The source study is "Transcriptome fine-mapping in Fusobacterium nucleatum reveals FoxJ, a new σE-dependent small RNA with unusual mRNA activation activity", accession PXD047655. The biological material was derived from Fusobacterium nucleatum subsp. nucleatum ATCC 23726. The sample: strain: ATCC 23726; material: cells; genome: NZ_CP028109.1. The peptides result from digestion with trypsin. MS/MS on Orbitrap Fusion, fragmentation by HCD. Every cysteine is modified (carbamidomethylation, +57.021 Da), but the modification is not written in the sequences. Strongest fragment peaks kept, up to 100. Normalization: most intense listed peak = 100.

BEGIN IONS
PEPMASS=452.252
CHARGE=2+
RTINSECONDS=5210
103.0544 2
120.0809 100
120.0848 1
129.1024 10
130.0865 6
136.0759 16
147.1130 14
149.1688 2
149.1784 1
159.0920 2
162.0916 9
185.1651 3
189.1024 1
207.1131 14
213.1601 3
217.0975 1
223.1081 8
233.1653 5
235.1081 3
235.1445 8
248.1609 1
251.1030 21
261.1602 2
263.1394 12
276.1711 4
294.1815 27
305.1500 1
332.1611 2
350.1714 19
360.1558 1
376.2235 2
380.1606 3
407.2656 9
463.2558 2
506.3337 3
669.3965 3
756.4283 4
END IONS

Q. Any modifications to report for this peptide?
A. No modification to report.

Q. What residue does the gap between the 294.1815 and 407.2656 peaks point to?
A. Taking the difference yields 113.0841, in agreement with leucine or isoleucine (L/I), residue mass 113.0841.

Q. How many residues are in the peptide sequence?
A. Residues: 7.

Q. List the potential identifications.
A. FSYVIFK
ID confidence: 0.99
Lower-ranked matches: none

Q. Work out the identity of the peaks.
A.
| m/z | ion |
|---|---|
| 120.0809 | Imm-F |
| 129.1024 | y1-H2O |
| 130.0865 | y1-NH3 |
| 136.0759 | Imm-Y |
| 147.1130 | y1 |
| 185.1651 | VI-CO internal |
| 207.1131 | a2 |
| 213.1601 | VI internal |
| 217.0975 | b2-H2O |
| 223.1081 | SY-CO internal |
| 233.1653 | IF-CO internal |
| 235.1081 | b2 |
| 235.1445 | YV-CO internal |
| 251.1030 | SY internal |
| 261.1602 | IF internal |
| 263.1394 | YV internal |
| 276.1711 | y2-H2O |
| 294.1815 | y2 |
| 332.1611 | SYV-H2O internal |
| 350.1714 | SYV internal |
| 376.2235 | YVI internal |
| 380.1606 | b3-H2O |
| 407.2656 | y3 |
| 463.2558 | SYVI internal |
| 506.3337 | y4 |
| 669.3965 | y5 |
| 756.4283 | y6 |

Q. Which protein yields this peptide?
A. von Willebrand factor type A domain protein (HMPREF0397_0220, D5RAI5), residues 153 to 159.